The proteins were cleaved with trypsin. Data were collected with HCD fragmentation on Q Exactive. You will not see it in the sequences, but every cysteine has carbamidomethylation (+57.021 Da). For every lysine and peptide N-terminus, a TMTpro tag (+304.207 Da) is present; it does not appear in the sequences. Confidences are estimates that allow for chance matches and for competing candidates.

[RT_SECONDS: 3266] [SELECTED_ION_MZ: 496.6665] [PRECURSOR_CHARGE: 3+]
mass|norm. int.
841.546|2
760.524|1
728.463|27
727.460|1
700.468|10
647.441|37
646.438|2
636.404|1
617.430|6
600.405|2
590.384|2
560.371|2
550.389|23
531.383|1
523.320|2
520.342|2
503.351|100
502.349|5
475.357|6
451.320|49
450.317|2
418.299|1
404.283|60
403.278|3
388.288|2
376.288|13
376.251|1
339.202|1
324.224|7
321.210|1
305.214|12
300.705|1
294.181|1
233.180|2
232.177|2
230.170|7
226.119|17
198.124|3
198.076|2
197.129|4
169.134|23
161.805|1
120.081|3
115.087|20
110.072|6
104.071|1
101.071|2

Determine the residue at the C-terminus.
Lysine, symbol K.

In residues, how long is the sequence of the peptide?
It contains 8 residues.

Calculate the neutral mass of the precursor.
Using (m/z − 1.00728) × 3, the mass is 1486.978 Da.

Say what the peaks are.
451.320 → y_1 +K
550.389 → y_2 +V
647.441 → y_3 +P
324.224 → y_3^2+
760.524 → y_4 +I
404.283 → b_1 +V
503.351 → b_2 +V
600.405 → b_3 +P
728.463 → b_4 +Q
841.546 → b_5 +I
376.288 → a_1
475.357 → a_2
700.468 → a_4
169.134 → int VP-CO
197.129 → int VP
198.124 → int PQ-CO
226.119 → int PQ
339.202 → int PQI
101.071 → imm. Q
305.214 → whole tag

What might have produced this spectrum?
VVPQIPVK
P(correct): 99%